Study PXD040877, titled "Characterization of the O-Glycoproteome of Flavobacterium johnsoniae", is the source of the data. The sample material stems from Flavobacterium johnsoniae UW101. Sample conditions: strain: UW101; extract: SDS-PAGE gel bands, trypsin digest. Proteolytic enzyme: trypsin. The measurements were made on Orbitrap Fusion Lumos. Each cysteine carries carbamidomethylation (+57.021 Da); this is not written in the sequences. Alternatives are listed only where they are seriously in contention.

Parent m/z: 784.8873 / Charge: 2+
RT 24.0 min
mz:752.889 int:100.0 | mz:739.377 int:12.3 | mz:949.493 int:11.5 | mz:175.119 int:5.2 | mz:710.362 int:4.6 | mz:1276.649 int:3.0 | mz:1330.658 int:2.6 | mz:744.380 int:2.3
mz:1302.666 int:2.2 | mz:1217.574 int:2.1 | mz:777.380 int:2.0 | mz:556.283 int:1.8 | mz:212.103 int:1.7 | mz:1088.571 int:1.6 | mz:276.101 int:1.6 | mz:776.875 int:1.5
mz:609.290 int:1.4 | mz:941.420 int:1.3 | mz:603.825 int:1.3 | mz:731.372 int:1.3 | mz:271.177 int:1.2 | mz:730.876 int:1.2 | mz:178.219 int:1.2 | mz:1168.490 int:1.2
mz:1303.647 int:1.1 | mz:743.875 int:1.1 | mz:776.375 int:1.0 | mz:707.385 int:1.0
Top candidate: M(ox)QSTRPAGCYLIR
How sure: very likely, 90%
Other contenders: -
Chemical formula: C65H109N21O20S2 | Theoretical neutral mass: 1567.7599 Da | Precursor error: +0.1 ppm | Bonds covered: 5 of 12 | Protein match: RemA (remA, A5FLS4) | Protein positions: 423-435 | Taxon: Flavobacterium johnsoniae | Measured neutral mass: 1567.760 Da | Stretches of unproven order: M1-Q2, T4-R5, P6-Y10
Peak identities: {"175.119": "y1", "212.103": "b2-CH4SO", "271.177": "y2-NH3", "276.101": "b2", "556.283": "b5-CH4SO", "603.825": "y10 2+", "752.889": "prec-CH4SO 2+", "776.375": "prec-NH3 2+", "776.875": "prec-NH3 2+ iso1", "777.380": "prec-NH3 2+ iso2", "941.420": "b9-CH4SO", "949.493": "y8", "1088.571": "y9-NH3", "1168.490": "b10", "1217.574": "b11-CH4SO", "1276.649": "y11-NH3", "1330.658": "b12-CH4SO"}